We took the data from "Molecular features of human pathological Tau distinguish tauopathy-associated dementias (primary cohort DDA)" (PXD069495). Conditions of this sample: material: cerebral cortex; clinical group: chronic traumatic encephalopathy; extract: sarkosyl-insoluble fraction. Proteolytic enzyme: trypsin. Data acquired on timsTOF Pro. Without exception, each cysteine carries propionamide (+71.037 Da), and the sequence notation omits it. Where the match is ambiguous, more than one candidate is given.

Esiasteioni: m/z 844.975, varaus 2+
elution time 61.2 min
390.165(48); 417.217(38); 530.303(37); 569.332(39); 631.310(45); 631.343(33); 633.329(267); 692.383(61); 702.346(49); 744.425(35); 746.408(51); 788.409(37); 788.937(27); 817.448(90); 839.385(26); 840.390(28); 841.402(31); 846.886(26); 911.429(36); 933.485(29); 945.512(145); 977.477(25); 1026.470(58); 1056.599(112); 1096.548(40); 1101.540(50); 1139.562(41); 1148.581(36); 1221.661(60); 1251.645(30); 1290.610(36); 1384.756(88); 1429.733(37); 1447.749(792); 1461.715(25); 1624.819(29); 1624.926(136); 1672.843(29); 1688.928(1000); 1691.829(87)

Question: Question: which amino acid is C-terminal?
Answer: It is lysine (K).

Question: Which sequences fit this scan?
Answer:
  LKPEYLQALPEM[Oxidation]LK - confident, 99%

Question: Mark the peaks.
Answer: [(1688.928, "p"), (1447.749, "y12"), (633.329, "y5"), (945.512, "y8"), (1056.599, "b9"), (817.448, "y7"), (1221.661, "y10"), (746.408, "y6"), (702.346, "PEYLQA internal"), (390.165, "PEY internal"), (631.310, "PEYLQ internal"), (569.332, "y5-CH4SO"), (1429.733, "b12"), (744.425, "b6"), (631.343, "b5")]

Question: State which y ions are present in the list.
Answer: y5, y6, y7, y8, y10 and y12.